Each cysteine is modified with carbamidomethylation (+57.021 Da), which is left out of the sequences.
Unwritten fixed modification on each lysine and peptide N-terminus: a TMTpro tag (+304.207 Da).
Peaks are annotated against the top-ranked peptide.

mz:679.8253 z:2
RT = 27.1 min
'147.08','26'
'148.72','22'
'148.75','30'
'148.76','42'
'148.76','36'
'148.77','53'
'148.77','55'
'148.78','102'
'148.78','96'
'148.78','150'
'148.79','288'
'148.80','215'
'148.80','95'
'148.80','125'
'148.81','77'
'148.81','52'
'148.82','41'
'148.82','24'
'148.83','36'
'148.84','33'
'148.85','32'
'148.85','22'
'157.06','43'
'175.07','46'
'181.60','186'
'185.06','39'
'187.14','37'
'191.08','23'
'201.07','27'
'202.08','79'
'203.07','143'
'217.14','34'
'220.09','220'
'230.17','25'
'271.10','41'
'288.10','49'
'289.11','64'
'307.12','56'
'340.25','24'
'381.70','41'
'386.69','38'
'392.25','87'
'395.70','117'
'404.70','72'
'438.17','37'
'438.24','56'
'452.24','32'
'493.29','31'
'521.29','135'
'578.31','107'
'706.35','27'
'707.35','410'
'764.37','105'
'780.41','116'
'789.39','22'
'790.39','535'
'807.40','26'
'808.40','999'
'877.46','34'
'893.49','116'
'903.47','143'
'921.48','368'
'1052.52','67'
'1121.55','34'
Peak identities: 220.09: y2 +SN | 307.12: y3 +S | 438.17: y4 +M | 392.25: b1 +S | 521.29: b2 +E | 578.31: b3 +G | 707.35: b4 +E | 808.40: b5 +T | 921.48: b6 +I | 1052.52: b7 +M | 202.08: y2-18 | 203.07: y2-17 | 289.11: y3-18 | 790.39: b5-18 | 903.47: b6-18 | 1121.55: b8-18 | 493.29: a2 | 780.41: a5 | 893.49: a6 | 147.08: internal-SS-28 | 157.06: internal-SS-18 | 175.07: internal-SS
Match: SEGETIMSSN
ID confidence: firm
Modifications: only the fixed ones
Calculated mass: 1357.6356 Da
Precursor error: +0.3 ppm
Share of listed intensity explained: 59%
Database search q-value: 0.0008
Protein: Coatomer subunit delta (Arcn1, Q5XJY5)
Position in protein: 244-253
Taxon: Mus musculus
Neutral mass: 1357.636 Da
Peptide ends: one end was not made by the enzyme
Stretches of unproven order: S9-N10

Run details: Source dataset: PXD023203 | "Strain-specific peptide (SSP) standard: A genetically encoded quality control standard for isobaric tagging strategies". Biological source: Mus musculus. A TMTpro 16-plex reference sample built from liver proteomes of eight genetically divergent mouse strains serves as a standard to measure reporter-ion interference, using peptides carrying strain-specific missense variants. The same mixed standard was injected in triplicate with three acquisition methods (high-resolution MS2, SPS-MS3, real-time-search MS3), each with and without FAIMS ion mobility. The sample: material: liver; mixed channels: liver from 8 mouse strains (129S1/SvImJ, A/J, C57BL/6J, CAST/EiJ, NOD/ShiLtJ, NZO/HlLtJ, PWK/PhJ, WSB/EiJ). Proteins were subjected to digestion with trypsin. Which instrument and fragmentation? Orbitrap Eclipse and HCD.